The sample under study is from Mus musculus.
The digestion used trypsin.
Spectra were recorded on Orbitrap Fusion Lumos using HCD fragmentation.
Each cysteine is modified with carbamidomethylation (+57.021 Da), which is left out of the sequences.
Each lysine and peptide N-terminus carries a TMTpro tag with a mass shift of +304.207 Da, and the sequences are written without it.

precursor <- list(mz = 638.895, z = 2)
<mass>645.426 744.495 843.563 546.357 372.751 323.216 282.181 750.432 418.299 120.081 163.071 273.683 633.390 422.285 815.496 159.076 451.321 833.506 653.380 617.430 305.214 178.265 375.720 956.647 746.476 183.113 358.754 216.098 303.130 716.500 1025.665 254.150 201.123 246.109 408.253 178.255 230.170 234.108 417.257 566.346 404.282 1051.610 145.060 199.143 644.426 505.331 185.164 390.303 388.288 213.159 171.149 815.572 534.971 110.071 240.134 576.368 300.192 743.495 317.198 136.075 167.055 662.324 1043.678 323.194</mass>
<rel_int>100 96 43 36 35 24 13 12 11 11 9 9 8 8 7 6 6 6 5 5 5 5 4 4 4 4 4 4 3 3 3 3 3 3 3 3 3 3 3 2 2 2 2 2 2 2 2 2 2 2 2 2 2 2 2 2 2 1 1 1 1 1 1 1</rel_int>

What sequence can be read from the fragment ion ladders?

The precursor has m/z 638.895 and charge 2+, which gives a neutral mass of 1275.775 Da.

Here is the b series, read from the N-terminus and starting from a proton (1.007):
b1 418.299: +417.292 = L/I with the terminal +304.21
b2 546.357: +128.058 = Q
b3 645.426: +99.069 = V
b4 744.495: +99.069 = V
b5 843.563: +99.068 = V
b6 956.647: +113.084 = L/I
b7 1043.678: +87.031 = S
Whole peptide (MH+, less water) minus the last b ion: 215.09 = possibly N + T, or Q + S

What the steps support is LQVVVLS<215.09>; they leave the rest open. Leu and Ile weigh the same, so both are written L.

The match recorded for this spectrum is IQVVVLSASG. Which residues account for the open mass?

215.09 Da is ASG, whose residues add up to 215.091.
The whole peptide comes to 1275.772 Da, against 1275.775 measured.

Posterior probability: 99%
Peak assignments:
y2 163.071
y3 234.108
b1 418.299
b2 546.357
b3 645.426
b4 744.495
b5 843.563
b6 956.647
b7 1043.678
y2-H2O 145.060
y3-H2O 216.098
y4-H2O 303.130
b7-H2O 1025.665
a1 390.303
a3 617.430
a4 716.500
a5 815.572
internal SA 159.076
internal VV-CO 171.149
internal LS-H2O 183.113
internal VL-CO 185.164
internal VV 199.143
internal LS 201.123
internal VL 213.159
internal SAS 246.109
internal VLS-H2O 282.181
internal VLS 300.192
cleaved tag 305.214